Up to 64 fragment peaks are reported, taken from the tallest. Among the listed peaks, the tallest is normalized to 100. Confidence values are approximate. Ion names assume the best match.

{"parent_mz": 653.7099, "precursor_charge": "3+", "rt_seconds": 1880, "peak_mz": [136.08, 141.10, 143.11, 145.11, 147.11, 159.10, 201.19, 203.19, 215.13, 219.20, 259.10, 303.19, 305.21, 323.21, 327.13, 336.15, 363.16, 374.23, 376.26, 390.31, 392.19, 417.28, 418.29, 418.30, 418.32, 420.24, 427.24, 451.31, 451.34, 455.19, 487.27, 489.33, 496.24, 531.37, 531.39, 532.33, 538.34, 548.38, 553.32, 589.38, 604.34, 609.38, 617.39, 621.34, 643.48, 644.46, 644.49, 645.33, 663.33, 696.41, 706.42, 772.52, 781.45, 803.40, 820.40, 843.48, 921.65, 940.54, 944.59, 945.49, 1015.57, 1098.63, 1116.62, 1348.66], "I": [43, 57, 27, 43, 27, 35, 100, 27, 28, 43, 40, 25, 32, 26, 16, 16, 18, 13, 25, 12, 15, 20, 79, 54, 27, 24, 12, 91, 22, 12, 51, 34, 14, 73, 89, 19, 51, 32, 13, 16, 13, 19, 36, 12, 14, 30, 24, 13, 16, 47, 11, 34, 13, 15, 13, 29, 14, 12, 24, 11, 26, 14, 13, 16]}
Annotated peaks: 451.31 [y1 +K[iTRAQ8plex]]; 538.34 [y2 +S]; 609.38 [y3 +A]; 696.41 [y4 +S]; 843.48 [y5 +F]; 1015.57 [y7 +AT]; 418.30 [b1 +[iTRAQ8plex]-L]; 531.39 [b2 +I]; 644.46 [b3 +L]; 772.52 [b4 +Q]; 944.59 [b6 +GD]; 1098.63 [b8-H2O]; 336.15 [TFS internal]; 305.21 [cleaved tag]
Candidate: [iTRAQ8plex]-LILQGDATFSASK[iTRAQ8plex] (prob. 99%)
PTMs: an iTRAQ 8-plex tag on the N-terminus and an iTRAQ 8-plex tag on K13 | Formula: C74[13C]14H147N21[15N]2O26 | Theoretical neutral mass: 1958.1298 Da | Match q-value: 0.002

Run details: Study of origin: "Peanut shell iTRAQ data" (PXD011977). The sample was obtained from Arachis hypogaea. Sample conditions: run type: fraction series; material: shell; extract: high-pH reversed-phase peptide fraction; itraq channels: mixed treatment conditions. The enzyme used for digestion was trypsin. MS used: TripleTOF 5600.